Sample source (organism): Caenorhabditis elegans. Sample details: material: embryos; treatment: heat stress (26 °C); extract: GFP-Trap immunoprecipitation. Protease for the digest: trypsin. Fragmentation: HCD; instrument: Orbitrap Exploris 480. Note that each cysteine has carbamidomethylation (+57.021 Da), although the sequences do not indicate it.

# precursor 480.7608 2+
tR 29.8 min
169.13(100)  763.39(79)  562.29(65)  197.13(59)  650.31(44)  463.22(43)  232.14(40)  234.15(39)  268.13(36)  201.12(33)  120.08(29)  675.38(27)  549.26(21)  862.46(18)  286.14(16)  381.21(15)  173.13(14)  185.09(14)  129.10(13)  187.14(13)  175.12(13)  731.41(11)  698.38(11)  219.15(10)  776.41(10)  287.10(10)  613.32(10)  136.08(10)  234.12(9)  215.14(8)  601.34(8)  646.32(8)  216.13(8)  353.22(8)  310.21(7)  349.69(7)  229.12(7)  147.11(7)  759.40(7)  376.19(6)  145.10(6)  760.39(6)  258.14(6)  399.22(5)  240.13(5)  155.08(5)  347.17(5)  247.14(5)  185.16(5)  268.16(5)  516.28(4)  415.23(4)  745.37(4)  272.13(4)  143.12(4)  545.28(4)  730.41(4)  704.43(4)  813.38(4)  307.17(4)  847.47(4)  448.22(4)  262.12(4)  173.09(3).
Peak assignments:
y1	175.12
b2	185.09
a3	258.14
b3-H2O	268.13
b3	286.14
y3	376.19
b4-H2O	381.21
b4	399.22
y8-H2O(2+)	415.23
y4	463.22
y5	562.29
y6	675.38
y7-NH3	759.40
y7	776.41
y8	847.47
Interpretation: [Acetyl]-AATLVSSNR (99%)
Elemental formula: C39H69N13O15 | Monoisotopic mass: 959.5036 Da | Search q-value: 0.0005 | Source protein: S-formylglutathione hydrolase (CELE_Y48G10A.1, G5EF86) | Species: Caenorhabditis elegans | Order not shown by the fragments: S7-N8